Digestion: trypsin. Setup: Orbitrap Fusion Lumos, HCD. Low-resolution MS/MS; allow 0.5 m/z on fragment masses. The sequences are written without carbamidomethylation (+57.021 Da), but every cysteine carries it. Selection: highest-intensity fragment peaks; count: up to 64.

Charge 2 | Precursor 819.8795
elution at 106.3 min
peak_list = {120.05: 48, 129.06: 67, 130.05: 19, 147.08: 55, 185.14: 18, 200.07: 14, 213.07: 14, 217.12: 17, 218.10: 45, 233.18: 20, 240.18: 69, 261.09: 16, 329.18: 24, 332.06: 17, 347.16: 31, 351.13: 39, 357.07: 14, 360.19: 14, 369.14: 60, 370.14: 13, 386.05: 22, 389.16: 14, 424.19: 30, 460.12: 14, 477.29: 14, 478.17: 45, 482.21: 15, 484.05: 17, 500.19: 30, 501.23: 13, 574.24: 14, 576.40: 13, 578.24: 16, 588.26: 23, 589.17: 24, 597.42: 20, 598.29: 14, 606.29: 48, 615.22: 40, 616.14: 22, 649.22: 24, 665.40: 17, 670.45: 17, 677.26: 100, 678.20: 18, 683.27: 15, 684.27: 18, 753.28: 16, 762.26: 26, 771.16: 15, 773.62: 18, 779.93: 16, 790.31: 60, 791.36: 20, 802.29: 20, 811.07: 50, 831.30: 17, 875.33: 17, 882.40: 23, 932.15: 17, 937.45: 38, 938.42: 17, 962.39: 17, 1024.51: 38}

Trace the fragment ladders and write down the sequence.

Precursor m/z 819.8795 at 2+ works out to 1637.744 Da neutral mass.

We read the y series from the C-terminus, starting from water plus a proton (19.018):
y1 147.08: +128.06 = K/Q
y2 218.10: +71.02 = A
y3 347.16: +129.06 = E
y4 478.17: +131.01 = M
y5 606.29: +128.12 = K/Q
y6 677.26: +70.97 = A
y7 790.31: +113.05 = L/I
y8 937.45: +147.14 = F
y9 1024.51: +87.06 = S
Whole peptide (MH+) minus the last y ion: 614.24 = residues left unassigned

The b ions, taken from the N-terminus, build up from a proton (1.007):
b 240.18: +239.17 = residues left unassigned
b 369.14: +128.96 = E
b 500.19: +131.05 = M
b 615.22: +115.03 = D
b 962.39: +347.17 = residues left unassigned

These steps get as far as (239.17 Da)EMDSFLA(K/Q)MEA(K/Q), leaving the gaps open. L is written for L/I.

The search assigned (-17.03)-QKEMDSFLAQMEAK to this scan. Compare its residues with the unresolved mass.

(-17.03)-QK accounts for the 239.17 gap (calc. 239.127).
The peptide's calculated mass is 1637.743 Da.

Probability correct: 0.99
Marked peaks: Imm-F at 120.05 | y(1)-H2O at 129.06 | y(1) at 147.08 | y(2)-H2O at 200.07 | y(2) at 218.10 | b(2) at 240.18 | y(3)-H2O at 329.18 | y(3) at 347.16 | b(3)-H2O at 351.13 | b(3) at 369.14 | b(3) isotope at 370.14 | y(4) at 478.17 | b(4)-H2O at 482.21 | b(4) at 500.19 | b(4) isotope at 501.23 | y(5)-H2O at 588.26 | y(5) at 606.29 | b(5) at 615.22 | y(6) at 677.26 | y(6) isotope at 678.20 | b(6)-H2O at 684.27 | y(7) at 790.31 | y(7) isotope at 791.36 | precursor-H2O 2+ at 811.07 | b(7)-H2O at 831.30 | y(8) at 937.45 | y(8) isotope at 938.42 | b(8) at 962.39 | y(9) at 1024.51